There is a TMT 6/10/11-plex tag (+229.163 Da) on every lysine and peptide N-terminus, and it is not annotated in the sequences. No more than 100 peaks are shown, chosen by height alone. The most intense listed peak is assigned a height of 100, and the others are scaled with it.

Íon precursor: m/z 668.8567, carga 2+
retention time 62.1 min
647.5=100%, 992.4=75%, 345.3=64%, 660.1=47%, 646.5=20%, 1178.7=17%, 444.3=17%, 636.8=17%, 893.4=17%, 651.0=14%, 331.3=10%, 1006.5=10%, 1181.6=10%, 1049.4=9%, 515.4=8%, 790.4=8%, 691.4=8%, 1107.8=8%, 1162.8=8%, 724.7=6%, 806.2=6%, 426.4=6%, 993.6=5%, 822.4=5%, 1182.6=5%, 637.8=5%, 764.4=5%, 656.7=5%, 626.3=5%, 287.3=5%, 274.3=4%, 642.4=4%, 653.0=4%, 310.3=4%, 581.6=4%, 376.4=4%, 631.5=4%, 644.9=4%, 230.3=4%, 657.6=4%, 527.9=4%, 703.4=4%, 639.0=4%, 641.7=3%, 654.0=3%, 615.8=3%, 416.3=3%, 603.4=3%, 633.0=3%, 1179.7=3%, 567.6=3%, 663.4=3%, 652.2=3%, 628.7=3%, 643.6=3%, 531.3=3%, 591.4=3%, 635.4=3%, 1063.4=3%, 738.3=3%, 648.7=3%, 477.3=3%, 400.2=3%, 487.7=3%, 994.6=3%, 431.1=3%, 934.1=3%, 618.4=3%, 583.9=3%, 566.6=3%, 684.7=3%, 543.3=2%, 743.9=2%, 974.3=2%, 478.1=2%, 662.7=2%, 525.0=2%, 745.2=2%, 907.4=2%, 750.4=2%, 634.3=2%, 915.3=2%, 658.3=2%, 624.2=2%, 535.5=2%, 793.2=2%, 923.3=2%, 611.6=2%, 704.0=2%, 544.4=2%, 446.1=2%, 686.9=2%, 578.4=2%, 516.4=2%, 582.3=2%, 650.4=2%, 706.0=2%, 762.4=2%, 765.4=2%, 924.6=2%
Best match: TIAMGSSDGLR (prob. 0.99)
Mods: only the fixed ones; Elemental formula: C52[13C]4H98N15[15N]O19S; Calculated mass: 1335.7019 Da; Mass error: -2.3 ppm; Matched intensity: 46%; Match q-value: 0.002
Fragment ions:
mz,ion
331.3,b1
345.3,y3
416.3,a2
426.4,b2-H2O
444.3,b2
515.4,b3
516.4,b3 M+1
618.4,a4
634.3,y6
646.5,b4
660.1,precursor-H2O++
691.4,y7
703.4,b5
790.4,b6
822.4,y8
893.4,y9
992.4,b8
993.6,b8 M+1
1006.5,y10
1049.4,b9
1162.8,b10

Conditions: The peptides result from digestion with trypsin. Measured on Orbitrap Fusion Lumos (CID). Expect fragment mass errors of up to 0.5 m/z.